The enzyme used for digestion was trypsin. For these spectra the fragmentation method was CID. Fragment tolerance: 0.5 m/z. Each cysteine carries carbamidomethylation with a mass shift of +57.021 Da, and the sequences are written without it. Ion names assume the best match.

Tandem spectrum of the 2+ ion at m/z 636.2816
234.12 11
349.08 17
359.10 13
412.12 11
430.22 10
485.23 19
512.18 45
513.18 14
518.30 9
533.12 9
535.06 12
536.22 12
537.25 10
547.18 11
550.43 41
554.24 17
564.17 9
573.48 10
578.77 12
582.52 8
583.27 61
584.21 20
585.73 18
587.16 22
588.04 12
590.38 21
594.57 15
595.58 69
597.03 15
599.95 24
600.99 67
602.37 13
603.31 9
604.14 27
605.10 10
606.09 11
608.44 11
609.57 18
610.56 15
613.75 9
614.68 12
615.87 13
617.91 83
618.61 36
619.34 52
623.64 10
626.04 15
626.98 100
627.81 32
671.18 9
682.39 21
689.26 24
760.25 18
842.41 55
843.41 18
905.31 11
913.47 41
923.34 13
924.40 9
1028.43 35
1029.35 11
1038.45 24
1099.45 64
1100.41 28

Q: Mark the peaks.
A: y2 at 234.12 | y3 at 349.08 | y4 at 512.18 | y5 at 583.27 | y6 at 682.39 | y7 at 842.41 | y8 at 913.47 | y9 at 1028.43 | y10 at 1099.45 | y10^2 at 550.43 | y11^2 at 585.73 | b4 at 359.10 | b5 at 430.22 | b6 at 590.38 | b7 at 689.26 | b8 at 760.25 | b9 at 923.34 | b10 at 1038.45 | b5-18 at 412.12 | b9-18 at 905.31 | prec-18^2 at 626.98 | y4 13C at 513.18 | y5 13C at 584.21 | y7 13C at 843.41 | b9 13C at 924.40 | y9 13C at 1029.35 | y10 13C at 1100.41

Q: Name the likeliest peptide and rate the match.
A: TAADACVAYDSK
Chance of being right: 0.99
Lower-ranked matches: none

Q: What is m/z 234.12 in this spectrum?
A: The signal at m/z 234.12 corresponds to y2, namely the last 2 residues (SK), charge 1+.

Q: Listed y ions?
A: y2, y3, y4, y5, y6, y7, y8, y9, y10 and y11.

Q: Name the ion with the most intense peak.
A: m/z 626.98, ion prec-18^2, the whole peptide after loss of water.

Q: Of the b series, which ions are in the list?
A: b4, b5, b6, b7, b8, b9 and b10.